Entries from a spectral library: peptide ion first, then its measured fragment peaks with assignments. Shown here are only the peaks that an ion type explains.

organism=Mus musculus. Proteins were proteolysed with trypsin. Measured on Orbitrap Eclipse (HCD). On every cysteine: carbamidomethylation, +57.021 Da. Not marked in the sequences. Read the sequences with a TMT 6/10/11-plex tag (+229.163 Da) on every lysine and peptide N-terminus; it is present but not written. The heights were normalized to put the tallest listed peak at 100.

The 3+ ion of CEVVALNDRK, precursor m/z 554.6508
230.170|100 (intact tag),266.692|8 (y2^2+),
358.265|4 (y1-H2O),362.206|5 (a1),
376.276|31 (y1),390.201|11 (b1),
491.248|9 (a2),515.350|5 (y2-NH3),
519.243|29 (b2),532.376|4 (y2),
572.357|3 (y8^2+),590.317|7 (a3),
618.312|28 (b3),630.377|3 (y3-NH3),
689.386|3 (a4),717.380|18 (b4),
744.419|5 (y4-NH3),788.417|12 (b5),
857.503|3 (y5-NH3),928.539|5 (y6-NH3),
945.568|5 (y6),1044.634|5 (y7)
Confidence in the match: 0.99